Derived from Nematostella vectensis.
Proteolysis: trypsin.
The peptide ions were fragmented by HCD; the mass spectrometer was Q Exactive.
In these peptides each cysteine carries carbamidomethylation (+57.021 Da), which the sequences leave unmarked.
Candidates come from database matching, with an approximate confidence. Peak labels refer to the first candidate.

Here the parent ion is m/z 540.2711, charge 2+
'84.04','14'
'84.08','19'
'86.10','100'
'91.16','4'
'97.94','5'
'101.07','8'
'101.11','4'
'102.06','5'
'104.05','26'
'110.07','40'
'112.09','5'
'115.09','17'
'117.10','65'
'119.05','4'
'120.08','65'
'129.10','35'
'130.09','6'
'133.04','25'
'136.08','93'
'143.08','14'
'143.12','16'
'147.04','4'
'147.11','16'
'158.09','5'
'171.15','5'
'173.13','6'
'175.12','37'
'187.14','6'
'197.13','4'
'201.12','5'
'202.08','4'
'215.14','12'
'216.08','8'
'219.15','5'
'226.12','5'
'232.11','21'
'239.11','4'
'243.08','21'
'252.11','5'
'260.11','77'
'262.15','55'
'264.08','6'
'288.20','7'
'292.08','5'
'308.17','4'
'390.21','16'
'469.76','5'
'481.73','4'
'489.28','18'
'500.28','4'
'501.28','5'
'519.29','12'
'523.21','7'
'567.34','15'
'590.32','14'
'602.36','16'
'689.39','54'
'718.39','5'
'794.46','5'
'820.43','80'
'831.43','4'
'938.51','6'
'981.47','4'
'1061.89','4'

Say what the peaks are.
175.12: y1 | 262.15: y2 | 390.21: y3 | 489.28: y4 | 602.36: y5 | 689.39: y6 | 820.43: y7 | 260.11: b2 | 158.09: y1-NH3 | 481.73: y8-H2O++ | 232.11: a2 | 173.13: internal SL-CO | 201.12: internal SL | 264.08: internal CM-CO | 292.08: internal CM | 84.04: imm(Q-NH3) | 86.10: imm(L/I) | 101.07: imm(Q) | 104.05: imm(M) | 112.09: imm(R-NH3) | 133.04: imm(C(cam))

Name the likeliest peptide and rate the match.
VCMSLVQSR
Assignment confidence: almost certain

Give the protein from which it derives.
26S proteasome non-ATPase regulatory subunit 1 (NEMVEDRAFT_v1g193603, A7SUA4), residues 185 to 193.

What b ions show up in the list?
b2.